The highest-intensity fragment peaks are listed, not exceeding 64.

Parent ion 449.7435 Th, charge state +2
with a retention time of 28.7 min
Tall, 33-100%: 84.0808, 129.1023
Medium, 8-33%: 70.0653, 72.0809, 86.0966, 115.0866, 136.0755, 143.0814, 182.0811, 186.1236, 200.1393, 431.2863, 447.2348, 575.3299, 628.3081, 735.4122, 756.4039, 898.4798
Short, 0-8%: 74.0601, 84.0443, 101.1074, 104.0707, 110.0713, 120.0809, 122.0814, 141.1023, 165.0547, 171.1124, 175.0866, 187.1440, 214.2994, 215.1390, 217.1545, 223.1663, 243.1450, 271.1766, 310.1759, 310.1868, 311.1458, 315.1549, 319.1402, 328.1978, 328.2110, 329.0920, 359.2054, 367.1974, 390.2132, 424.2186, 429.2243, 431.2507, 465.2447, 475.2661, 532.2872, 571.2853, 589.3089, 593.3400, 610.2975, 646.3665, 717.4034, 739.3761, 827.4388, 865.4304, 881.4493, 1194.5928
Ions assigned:
mz,ion
84.08,imm(K-NH3)
101.11,imm(K)
115.09,a2+
120.08,imm(F)
136.08,imm(Y)
143.08,b2+
182.08,y1+
243.15,GGK internal
271.18,b3+
310.18,y2+
310.19,b4-H2O+
319.14,GFGG internal
328.20,b4+
359.21,b8++
367.20,y3+
390.21,KGFG internal
424.22,y4+
475.27,b5+
532.29,b6+
571.29,y5+
589.31,b7+
628.31,y6+
717.40,b8+
739.38,y7-NH3+
756.40,y7+
827.44,y8+
898.48,precursor+
Possible identities:
1. AAKGFGGKY | high, 99%
Modifications: none
Precursor error: +1.8 ppm
Matched intensity: 46%
Cleavages seen: 8 of 8
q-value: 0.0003
Source protein: Hematopoietic lineage cell-specific protein (HCLS1, P14317)
Location: 116-124
Observed mass: 897.472 Da
Order not fixed by the main ion series: none

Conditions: Species listed for the study: Homo sapiens and Human immunodeficiency virus 1. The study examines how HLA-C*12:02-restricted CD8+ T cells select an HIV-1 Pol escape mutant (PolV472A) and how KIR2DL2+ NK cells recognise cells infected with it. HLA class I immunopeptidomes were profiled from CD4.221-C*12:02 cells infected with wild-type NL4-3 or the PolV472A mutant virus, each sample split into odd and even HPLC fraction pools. Experimental condition: strain: CD4.221-C*12:02; material: B lymphoblastoid cells; treatment: HIV-1 NL4-3 PolV472A infection; genotype: virus Pol V472A mutant; time: 3 days post infection; extract: HLA class I peptides (W6/32 immunoprecipitation); fraction: even fraction pool. Digestion protocol: none (no protease). Which instrument? Q Exactive HF.